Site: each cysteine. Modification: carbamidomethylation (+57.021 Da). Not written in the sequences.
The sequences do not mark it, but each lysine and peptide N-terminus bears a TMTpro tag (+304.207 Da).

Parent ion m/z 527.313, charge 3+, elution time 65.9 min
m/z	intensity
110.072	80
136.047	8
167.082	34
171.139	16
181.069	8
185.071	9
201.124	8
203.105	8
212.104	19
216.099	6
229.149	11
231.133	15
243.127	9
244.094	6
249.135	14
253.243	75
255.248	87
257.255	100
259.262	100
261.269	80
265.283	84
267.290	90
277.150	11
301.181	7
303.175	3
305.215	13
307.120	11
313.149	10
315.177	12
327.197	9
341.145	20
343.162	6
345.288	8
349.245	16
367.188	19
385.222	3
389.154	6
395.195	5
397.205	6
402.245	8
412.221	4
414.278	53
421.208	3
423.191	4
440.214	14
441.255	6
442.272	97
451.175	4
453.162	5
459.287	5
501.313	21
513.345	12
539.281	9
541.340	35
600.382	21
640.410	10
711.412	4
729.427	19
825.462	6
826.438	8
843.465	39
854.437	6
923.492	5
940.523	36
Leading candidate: HVVPNEVVVQR
Confidence: almost certain
Formula: C64[13C]7H119N19[15N]2O19; Theoretical neutral mass: 1578.9167 Da; Intensity explained: 36%; Cleavages seen: 9 of 10; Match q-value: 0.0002; Residues the ladder does not order: Q10-R11
Identified fragments:
- 110.072: immonium H
- 303.175: y2+
- 305.215: intact tag
- 341.145: int PNE
- 343.162: int NEV
- 385.222: y3-NH3+
- 402.245: y3+
- 414.278: a1+
- 440.214: int VPNE
- 442.272: b1+
- 501.313: y4+
- 513.345: a2+
- 539.281: int PNEVV
- 541.340: b2+
- 600.382: y5+
- 640.410: b3+
- 711.412: y6-H2O+
- 729.427: y6+
- 825.462: y7-H2O+
- 826.438: y7-NH3+
- 843.465: y7+
- 923.492: y8-NH3+
- 940.523: y8+

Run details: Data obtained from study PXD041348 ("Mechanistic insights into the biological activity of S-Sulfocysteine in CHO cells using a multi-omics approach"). The biological material was derived from Cricetulus griseus. Sample conditions: run type: fraction series; strain: CHO-K1 GS; material: cells; extract: tryptic peptides, high pH reversed-phase fraction; fraction: fraction 2. The peptides come from proteins digested with trypsin. The data come from timsTOF Pro.